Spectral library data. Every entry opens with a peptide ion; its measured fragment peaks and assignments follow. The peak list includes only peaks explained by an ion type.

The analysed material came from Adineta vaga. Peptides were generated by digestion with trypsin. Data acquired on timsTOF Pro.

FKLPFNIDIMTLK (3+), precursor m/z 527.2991
303.19	6	y5^2
346.18	14	IMT internal
359.17	10	PFN internal
361.24	12	y3
361.25	6	a3
371.24	8	b3-H2O
374.22	12	b6^2
389.26	9	b3
474.27	6	y8^2
486.30	12	b4
492.28	30	y4
587.28	12	PFNID internal
587.82	6	y10-NH3^2
605.37	49	y5
633.38	17	b5
652.87	16	y11^2
720.40	100	y6
747.42	31	b6
833.49	26	y7
947.50	7	y8
958.50	11	b8-NH3
Confidence in the match: confident

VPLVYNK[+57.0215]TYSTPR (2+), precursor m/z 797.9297
272.17	9	y2
310.21	37	b3
373.22	9	y3
381.29	11	a4
409.28	27	b4
460.25	22	y4
473.28	11	PLVY internal
587.32	5	PLVYN internal
593.81	4	y9^2
623.32	10	y5
643.34	16	y10^2
686.39	11	b6
699.87	9	y11^2
724.36	39	y6
739.40	9	y12-H2O^2
748.40	100	y12^2
789.42	14	prec-NH3^2
871.49	4	b7
909.48	16	y7
1023.52	38	y8
1186.59	41	y9
1285.66	12	y10
Confidence in the match: fairly confident

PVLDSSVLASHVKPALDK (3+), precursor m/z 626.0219
262.14	6	y2
375.23	12	y3
389.17	11	DSSV internal
395.21	7	ASHV internal
425.24	9	b4
446.25	5	y4
452.26	7	SHVK internal
512.27	5	b5
525.30	14	y5-H2O
533.31	15	y10^2
543.32	45	y5
553.80	18	b11^2
581.34	9	y11-NH3^2
599.31	13	b6
620.36	10	prec-NH3^3
654.38	6	y6-NH3
671.41	49	y6
682.90	19	y13^2
698.38	7	b7
717.41	5	y14-H2O^2
726.41	32	y14^2
726.92	33	y14^2 iso1
770.48	26	y7
783.93	11	y15^2
840.47	100	y16^2
890.00	20	y17^2
890.51	37	y8-NH3
907.53	26	y8
976.56	10	y9-H2O
994.57	21	y9
1065.61	24	y10
1106.57	6	b11
1178.68	8	y11
Confidence in the match: confident

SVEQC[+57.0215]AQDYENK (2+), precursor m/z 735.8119
240.10	5	EQ-H2O internal
258.11	13	EQ internal
261.15	11	y2
288.16	3	a3
316.15	11	b3
360.13	8	QC[+57.0215]A internal
372.19	6	y3-H2O
390.20	20	y3
416.21	5	a4
444.21	22	b4
475.16	7	C[+57.0215]AQD internal
478.19	5	AQDY internal
489.18	5	EQC[+57.0215]A internal
505.70	4	y8-NH3^2
514.21	11	y8^2
553.26	50	y4
569.23	24	y9-H2O^2
576.25	4	a5
578.24	21	y9^2
586.23	5	b5-H2O
604.24	23	b5
633.76	14	y10-H2O^2
634.25	20	y10-NH3^2
642.76	29	y10^2
650.28	4	y5-H2O
668.29	86	y5
675.27	19	b6
726.81	7	prec-H2O^2
727.30	14	prec-NH3^2
727.80	14	prec-NH3^2 iso1
778.33	5	y6-H2O
779.32	13	y6-NH3
796.34	73	y6
803.33	7	b7
849.36	3	y7-H2O
850.36	8	y7-NH3
867.38	82	y7
918.36	8	b8
1009.40	3	y8-H2O
1010.39	11	y8-NH3
1027.41	100	y8
1081.43	8	b9
1138.45	20	y9-NH3
1155.47	32	y9
1266.50	4	y10-H2O
1267.50	7	y10-NH3
1284.51	35	y10
Confidence in the match: confident